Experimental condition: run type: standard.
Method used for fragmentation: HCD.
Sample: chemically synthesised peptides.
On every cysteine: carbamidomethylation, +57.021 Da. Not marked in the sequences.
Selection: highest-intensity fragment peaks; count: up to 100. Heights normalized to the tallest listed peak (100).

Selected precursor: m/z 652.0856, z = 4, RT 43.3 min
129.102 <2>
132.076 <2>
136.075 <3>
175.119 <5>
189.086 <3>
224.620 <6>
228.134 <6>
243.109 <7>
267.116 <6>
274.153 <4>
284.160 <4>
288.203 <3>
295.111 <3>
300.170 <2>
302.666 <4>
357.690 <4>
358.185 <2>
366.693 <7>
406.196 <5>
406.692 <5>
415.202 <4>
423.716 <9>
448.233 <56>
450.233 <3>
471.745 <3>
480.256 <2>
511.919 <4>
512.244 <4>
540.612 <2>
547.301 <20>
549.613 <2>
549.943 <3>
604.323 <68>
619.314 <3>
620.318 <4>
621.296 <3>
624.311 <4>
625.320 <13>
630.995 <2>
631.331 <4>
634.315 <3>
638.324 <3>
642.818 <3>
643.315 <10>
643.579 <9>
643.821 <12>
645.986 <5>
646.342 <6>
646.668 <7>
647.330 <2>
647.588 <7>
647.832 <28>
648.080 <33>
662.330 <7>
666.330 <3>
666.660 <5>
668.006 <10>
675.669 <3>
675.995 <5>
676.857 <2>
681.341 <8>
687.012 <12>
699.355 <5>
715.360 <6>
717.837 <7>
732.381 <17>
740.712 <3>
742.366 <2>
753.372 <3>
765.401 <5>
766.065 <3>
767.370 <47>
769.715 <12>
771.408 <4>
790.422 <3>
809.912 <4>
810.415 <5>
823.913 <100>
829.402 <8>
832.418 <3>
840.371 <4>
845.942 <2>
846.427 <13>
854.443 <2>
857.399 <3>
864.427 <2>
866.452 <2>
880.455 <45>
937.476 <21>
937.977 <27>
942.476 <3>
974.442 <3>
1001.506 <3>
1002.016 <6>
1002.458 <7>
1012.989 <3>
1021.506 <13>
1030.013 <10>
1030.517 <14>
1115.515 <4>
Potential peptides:
#1 YMAICRPLHYEVIINQGVCLR - 0.99
Modifications: only the fixed ones
Molecular formula: C115H185N33O30S3
Mass error: +0.2 ppm
Neutral mass: 2604.313 Da
Peaks accounted for: y1 at 175.119; y2 at 288.203; y3 at 448.233; y3^2 at 224.620; y4 at 547.301; y4^2 at 274.153; y5 at 604.323; y5^2 at 302.666; y6 at 732.381; y6^2 at 366.693; y7 at 846.427; y7^2 at 423.716; y8^2 at 480.256; b2 at 295.111; b11^2 at 717.837; b12^2 at 767.370; b12^3 at 511.919; b13^2 at 823.913; b13^3 at 549.613; b14^2 at 880.455; b15^2 at 937.476; b15^3 at 625.320; b16^2 at 1001.506; b16^3 at 668.006; b17^2 at 1030.013; b17^3 at 687.012; y6-17 at 715.360; y6-17^2 at 358.185; y7-17 at 829.402; y7-17^2 at 415.202; y8-17 at 942.476; y8-17^2 at 471.745; b17-17^2 at 1021.506; a2 at 267.116; precursor-18^4 at 647.588; precursor-17^4 at 647.832; int IN at 228.134; int NQ at 243.109; Imm-Y at 136.075; b13^3 13C at 549.943; precursor-17^4 13C at 648.080; b15^2 13C at 937.977; b16^2 13C at 1002.016; b17^2 13C at 1030.517